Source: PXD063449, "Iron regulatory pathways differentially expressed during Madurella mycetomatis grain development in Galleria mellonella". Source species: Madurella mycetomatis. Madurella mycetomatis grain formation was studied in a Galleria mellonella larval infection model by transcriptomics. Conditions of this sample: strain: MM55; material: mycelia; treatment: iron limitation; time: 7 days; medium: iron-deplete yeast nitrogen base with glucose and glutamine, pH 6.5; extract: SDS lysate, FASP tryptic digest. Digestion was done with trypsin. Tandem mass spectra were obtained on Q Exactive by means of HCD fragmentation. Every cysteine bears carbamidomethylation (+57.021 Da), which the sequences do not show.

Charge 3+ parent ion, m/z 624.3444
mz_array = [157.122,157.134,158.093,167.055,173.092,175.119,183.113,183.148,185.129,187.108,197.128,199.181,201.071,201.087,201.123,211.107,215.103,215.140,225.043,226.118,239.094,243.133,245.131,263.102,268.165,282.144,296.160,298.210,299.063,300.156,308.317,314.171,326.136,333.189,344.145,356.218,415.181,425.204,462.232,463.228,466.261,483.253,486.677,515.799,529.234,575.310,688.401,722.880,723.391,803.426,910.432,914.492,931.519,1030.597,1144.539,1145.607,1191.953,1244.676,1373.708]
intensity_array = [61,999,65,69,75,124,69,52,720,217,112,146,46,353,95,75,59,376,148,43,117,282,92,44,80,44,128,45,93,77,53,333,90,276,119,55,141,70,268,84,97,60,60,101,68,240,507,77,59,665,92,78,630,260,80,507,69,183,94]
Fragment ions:
  175.119 y1
  333.189 y3
  462.232 y4
  575.310 y5
  688.401 y6
  803.426 y7
  931.519 y8
  466.261 y8++
  1030.597 y9
  515.799 y9++
  1145.607 y10
  1244.676 y11
  1373.708 y12
  722.880 y13++
  185.129 b2
  314.171 b3
  158.093 y1-NH3
  914.492 y8-NH3
  296.160 b3-H2O
  157.134 a2
  173.092 int(AE-CO)
  187.108 int(VD-CO)
  201.087 int(AE)
  215.103 int(VD)
  215.140 int(LE-CO)
  243.133 int(LE)
  282.144 int(AEV-H2O)
  300.156 int(AEV)
  326.136 int(EVD-H2O)
  344.145 int(EVD)
  356.218 int(LEL)
  415.181 int(AEVD)
Rank 1: ALELAEVDVKDLLETGR
Est. probability: 99%
Calculated mass: 1870.0048 Da; Intensity explained: 80%; Observed mass: 1870.011 Da